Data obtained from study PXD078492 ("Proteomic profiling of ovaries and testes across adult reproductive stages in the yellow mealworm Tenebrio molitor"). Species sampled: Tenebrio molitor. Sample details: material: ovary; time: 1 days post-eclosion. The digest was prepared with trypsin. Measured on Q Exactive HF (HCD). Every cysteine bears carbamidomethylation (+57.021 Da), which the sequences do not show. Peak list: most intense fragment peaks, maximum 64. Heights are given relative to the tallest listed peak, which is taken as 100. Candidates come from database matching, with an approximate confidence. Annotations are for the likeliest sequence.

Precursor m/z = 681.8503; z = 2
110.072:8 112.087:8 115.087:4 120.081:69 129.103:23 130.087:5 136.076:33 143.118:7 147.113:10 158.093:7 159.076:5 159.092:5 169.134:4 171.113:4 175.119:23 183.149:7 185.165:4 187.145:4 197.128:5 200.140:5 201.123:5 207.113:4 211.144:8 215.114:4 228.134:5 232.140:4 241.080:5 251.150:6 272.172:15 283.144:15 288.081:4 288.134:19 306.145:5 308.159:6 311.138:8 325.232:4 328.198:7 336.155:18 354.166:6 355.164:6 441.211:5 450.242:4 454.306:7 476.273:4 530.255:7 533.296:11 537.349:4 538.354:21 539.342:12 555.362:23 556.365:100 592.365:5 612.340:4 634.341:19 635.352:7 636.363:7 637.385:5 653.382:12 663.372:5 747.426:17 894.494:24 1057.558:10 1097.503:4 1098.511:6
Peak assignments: 147.113: y1; 476.273: y4; 533.296: y5; 634.341: y6; 747.426: y7; 894.494: y8; 1057.558: y9; 159.076: b2; 306.145: b3; 129.103: y1-H2O; 130.087: y1-NH3; 288.134: b3-H2O; 120.081: imm F; 136.076: imm Y
Best hit: ASFYFLTGSLEK - 99%
Molecular formula: C65H95N13O19 | Monoisotopic mass: 1361.6867 Da | Precursor mass error: -0.5 ppm | Explained intensity: 35% | Cleavages seen: 8 of 11 | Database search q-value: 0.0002 | Protein match: Multifunctional fusion protein (GEV33_003436, A0A8J6HSW8) | Location: 283-294 | Species: Tenebrio molitor | Observed mass: 1361.686 Da